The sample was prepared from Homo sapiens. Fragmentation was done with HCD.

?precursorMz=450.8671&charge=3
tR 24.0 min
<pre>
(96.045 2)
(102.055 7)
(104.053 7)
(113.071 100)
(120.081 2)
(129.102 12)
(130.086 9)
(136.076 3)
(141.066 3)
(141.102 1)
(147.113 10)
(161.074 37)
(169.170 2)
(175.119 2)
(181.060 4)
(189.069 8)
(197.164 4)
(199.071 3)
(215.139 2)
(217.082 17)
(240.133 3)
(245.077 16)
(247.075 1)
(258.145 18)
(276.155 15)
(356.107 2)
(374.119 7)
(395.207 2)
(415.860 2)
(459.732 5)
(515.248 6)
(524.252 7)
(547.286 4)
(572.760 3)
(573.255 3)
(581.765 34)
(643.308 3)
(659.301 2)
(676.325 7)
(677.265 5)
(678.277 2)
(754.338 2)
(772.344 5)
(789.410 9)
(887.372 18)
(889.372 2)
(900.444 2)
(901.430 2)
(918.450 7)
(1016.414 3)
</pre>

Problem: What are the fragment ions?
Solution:
ion	m/z
y1	147.113
y2	276.155
y4	547.286
y5	676.325
y6	789.410
y6++	395.207
y7	918.450
y7++	459.732
y8++	524.252
y9++	581.765
b2	189.069
y1-H2O	129.102
y1-NH3	130.086
y2-H2O	258.145
y5-NH3	659.301
y7-H2O	900.444
y7-NH3	901.430
y8-H2O++	515.248
y9-H2O++	572.760
y9-NH3++	573.255
a2	161.074
int. DE-CO	217.082
int. DE	245.077
int. MD	247.075
int. DEE-H2O	356.107
int. DEE	374.119
immonium E	102.055
immonium M	104.053

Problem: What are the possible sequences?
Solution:
#1 GMDEELERDEK (confident)